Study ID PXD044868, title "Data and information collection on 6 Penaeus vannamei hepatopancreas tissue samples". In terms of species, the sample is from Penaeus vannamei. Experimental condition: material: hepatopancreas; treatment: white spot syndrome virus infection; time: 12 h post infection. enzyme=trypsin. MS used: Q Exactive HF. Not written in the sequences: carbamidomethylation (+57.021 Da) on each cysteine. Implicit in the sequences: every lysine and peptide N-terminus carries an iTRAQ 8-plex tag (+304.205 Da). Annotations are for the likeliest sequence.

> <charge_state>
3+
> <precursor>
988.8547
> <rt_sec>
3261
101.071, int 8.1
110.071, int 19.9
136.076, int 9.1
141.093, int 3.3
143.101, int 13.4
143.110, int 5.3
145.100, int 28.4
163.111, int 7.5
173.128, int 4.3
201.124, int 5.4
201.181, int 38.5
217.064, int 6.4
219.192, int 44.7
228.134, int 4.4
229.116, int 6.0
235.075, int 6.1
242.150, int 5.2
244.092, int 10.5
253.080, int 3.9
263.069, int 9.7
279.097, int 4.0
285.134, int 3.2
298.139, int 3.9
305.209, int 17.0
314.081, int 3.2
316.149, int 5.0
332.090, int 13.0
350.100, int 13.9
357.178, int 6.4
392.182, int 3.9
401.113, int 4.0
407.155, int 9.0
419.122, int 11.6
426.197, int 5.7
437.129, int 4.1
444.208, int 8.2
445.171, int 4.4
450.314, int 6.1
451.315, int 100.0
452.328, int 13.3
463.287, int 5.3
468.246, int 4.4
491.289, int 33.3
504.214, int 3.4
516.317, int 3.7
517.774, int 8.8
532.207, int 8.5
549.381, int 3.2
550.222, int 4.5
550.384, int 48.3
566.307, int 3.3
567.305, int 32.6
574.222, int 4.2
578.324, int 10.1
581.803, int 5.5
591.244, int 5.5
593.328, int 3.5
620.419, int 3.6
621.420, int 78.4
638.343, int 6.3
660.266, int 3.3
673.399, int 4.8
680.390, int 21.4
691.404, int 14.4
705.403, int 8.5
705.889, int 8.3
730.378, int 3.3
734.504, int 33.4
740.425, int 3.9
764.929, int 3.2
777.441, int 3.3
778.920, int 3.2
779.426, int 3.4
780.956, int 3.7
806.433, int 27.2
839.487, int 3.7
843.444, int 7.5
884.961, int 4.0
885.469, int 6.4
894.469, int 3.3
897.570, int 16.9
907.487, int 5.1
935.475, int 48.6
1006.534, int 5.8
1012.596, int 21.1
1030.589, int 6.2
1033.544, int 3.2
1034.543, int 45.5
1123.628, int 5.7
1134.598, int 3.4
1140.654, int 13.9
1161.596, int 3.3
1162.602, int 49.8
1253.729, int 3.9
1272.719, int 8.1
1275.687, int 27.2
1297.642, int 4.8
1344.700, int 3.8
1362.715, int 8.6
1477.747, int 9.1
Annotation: immonium Q = 101.071, immonium Y = 136.076, int(SL-CO) = 173.128, int(SL) = 201.124, int(M(ox)S-H2O) = 217.064, int(VQ) = 228.134, int(LD) = 229.116, int(M(ox)S) = 235.075, int(QL) = 242.150, int(QD) = 244.092, int(DM(ox)) = 263.069, int(DY) = 279.097, int(SLD-H2O) = 298.139, cleaved tag = 305.209, int(SLD) = 316.149, int(SDM(ox)-H2O) = 332.090, int(SDM(ox)) = 350.100, int(EVQ) = 357.178, int(DYI) = 392.182, int(QDY) = 407.155, int(SDM(ox)S) = 437.129, int(QLSD) = 444.208, y1 = 451.315, b1 = 491.289, y2 = 550.384, b2 = 578.324, y3 = 621.420, b3-H2O = 673.399, b3 = 691.404, y4 = 734.504, b4 = 806.433, y5 = 897.570, b5 = 935.475, y15-H2O++ = 1006.534, y6 = 1012.596, b6 = 1034.543, y7-NH3 = 1123.628, y7 = 1140.654, b7 = 1162.602, y8 = 1253.729, b8 = 1275.687, b9-H2O = 1344.700, b9 = 1362.715, b10 = 1477.747
Leading candidate: WSLDEVQLSDM(ox)SLQDYIAVK (confident)
Mods: oxidation on M11
Mass error: +0.4 ppm
Cleavages seen: 18 of 19
Taxon: Penaeus vannamei
Observed mass: 2963.542 Da
Stretches of unproven order: M11-S12